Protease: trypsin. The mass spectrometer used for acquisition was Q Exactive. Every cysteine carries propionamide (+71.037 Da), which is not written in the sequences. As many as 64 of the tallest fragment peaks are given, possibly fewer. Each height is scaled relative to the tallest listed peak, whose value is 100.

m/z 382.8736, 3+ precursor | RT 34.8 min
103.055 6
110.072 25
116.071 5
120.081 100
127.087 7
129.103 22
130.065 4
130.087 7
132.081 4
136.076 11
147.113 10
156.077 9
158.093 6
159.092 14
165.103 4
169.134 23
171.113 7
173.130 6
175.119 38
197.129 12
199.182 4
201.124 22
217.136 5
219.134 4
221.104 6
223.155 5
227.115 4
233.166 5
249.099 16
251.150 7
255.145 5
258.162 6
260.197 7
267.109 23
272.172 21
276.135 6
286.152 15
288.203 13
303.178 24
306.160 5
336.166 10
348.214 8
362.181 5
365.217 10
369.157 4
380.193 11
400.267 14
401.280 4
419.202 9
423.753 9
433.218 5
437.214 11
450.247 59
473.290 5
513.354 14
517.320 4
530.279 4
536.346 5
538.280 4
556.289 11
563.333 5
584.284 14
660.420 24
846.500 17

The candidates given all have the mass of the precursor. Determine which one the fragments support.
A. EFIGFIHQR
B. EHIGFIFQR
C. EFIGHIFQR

Answer: B
b and y ions matched to peaks: 2 for A, 8 for B and 5 for C.

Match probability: 0.99
Identified fragments: immonium H (110.072), immonium F (120.081), y1-NH3+ (158.093), int(IG) (171.113), y1+ (175.119), int(HI-CO) (223.155), b2-H2O+ (249.099), int(HI) (251.150), b2+ (267.109), int(FQ) (276.135), y2-NH3+ (286.152), y2+ (303.178), b3-H2O+ (362.181), b3+ (380.193), b4-H2O+ (419.202), y3-NH3+ (433.218), b4+ (437.214), y3+ (450.247), a5+ (556.289), y4+ (563.333), b5+ (584.284)